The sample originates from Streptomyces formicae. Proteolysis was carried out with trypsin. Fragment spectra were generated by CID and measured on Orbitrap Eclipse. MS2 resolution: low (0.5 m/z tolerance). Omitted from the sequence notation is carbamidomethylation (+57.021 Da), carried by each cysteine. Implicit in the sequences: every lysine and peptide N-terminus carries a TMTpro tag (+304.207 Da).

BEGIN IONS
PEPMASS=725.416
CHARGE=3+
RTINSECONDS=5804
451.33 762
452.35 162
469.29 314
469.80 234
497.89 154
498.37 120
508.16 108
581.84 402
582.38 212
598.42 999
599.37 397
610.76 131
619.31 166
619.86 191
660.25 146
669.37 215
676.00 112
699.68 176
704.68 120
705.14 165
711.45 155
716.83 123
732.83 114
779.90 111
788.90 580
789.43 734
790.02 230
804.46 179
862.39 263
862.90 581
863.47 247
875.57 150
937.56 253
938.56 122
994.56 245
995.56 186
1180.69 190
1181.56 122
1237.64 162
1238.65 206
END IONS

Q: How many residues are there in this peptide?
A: Its length is 15 residues.

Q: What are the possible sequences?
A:
#1 VSDVVAGTFGPELFK 99%

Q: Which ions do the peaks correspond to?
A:
451.33: y1
598.42: y2
711.45: y3
937.56: y5
469.29: y5++
994.56: y6
497.89: y6++
804.46: b5
875.57: b6
1180.69: b9
1237.64: b10
619.31: b10++
732.83: b12++
788.90: b13++
862.90: b14++
581.84: b9-H2O++
779.90: b13-H2O++
452.35: y1 M+1
599.37: y2 M+1
938.56: y5 M+1
995.56: y6 M+1
1181.56: b9 M+1

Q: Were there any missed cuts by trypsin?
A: Missed sites: 0.